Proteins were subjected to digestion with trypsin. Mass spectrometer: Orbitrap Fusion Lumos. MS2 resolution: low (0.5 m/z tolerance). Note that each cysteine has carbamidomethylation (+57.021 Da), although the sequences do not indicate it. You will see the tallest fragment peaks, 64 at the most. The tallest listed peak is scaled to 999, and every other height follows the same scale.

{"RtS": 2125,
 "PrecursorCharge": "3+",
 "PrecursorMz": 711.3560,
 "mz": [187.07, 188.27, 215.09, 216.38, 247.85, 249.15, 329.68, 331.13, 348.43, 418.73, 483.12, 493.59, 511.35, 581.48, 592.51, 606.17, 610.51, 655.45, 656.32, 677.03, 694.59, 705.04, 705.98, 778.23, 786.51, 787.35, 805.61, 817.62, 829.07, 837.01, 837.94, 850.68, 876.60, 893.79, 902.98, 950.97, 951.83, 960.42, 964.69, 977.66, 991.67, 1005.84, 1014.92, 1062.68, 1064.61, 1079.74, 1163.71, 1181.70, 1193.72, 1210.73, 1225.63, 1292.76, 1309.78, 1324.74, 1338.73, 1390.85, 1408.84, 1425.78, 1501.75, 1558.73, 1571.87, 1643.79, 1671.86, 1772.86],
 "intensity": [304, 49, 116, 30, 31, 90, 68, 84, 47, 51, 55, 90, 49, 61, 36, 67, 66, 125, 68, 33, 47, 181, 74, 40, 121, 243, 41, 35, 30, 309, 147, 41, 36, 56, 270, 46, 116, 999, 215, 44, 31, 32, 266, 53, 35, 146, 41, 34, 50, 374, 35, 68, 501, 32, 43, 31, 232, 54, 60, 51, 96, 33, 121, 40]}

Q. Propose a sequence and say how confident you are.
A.
1. NVDMTYVVMDNRIYGLTK 99%

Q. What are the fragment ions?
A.
- y16²⁺, 960.42
- y11, 1309.78
- y10, 1210.73
- y14²⁺, 837.01
- y12, 1408.84
- y8, 964.69
- y12²⁺, 705.04
- y9, 1079.74
- y11²⁺, 655.45
- y13²⁺, 786.51
- y16-NH3²⁺, 951.83
- y13, 1571.87
- y11-NH3, 1292.76
- y10²⁺, 606.17
- y5, 581.48
- y9-NH3, 1062.68
- y10-NH3, 1193.72
- y6, 694.59
- y7, 850.68
- y12-H2O, 1390.85